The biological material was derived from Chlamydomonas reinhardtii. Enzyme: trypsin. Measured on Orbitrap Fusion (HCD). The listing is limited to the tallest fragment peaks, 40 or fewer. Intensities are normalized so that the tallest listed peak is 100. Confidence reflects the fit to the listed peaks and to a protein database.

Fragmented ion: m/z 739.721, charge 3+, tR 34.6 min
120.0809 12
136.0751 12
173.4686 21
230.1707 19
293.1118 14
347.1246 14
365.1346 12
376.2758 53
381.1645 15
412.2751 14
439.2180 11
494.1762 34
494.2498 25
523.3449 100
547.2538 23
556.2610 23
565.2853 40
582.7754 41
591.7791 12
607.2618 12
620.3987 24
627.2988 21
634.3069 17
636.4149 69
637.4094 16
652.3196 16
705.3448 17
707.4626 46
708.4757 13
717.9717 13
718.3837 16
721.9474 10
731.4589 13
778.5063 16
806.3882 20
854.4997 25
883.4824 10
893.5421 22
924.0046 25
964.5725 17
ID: [TMT6plex]-C[Trioxidation]LASATADTAAADAAIFK[TMT6plex] - 90%
Modifications: a TMT 6/10/11-plex tag on the N-terminus, trioxidation on C1 and a TMT 6/10/11-plex tag on K18; Molecular formula: C89[13C]8H159N21[15N]2O33S; Intensity explained: 47%; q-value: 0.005; Source protein: Flagellar associated protein (CHLRE_14g614850v5, A0A2K3CXH6); Protein positions: 448-465; Species: Chlamydomonas reinhardtii; Neutral mass: 2216.141 Da
Marked peaks: y2+ at 523.3449; y1+ at 376.2758; y4+ at 707.4626; b3+ at 565.2853; b2+ at 494.2498; y6+ at 893.5421; b6-H2O+ at 806.3882; whole tag at 230.1707; b4-H2O+ at 634.3069; y7+ at 964.5725; b5-H2O+ at 705.3448; b4+ at 652.3196; y5+ at 778.5063; b1+ at 381.1645; imm F at 120.0809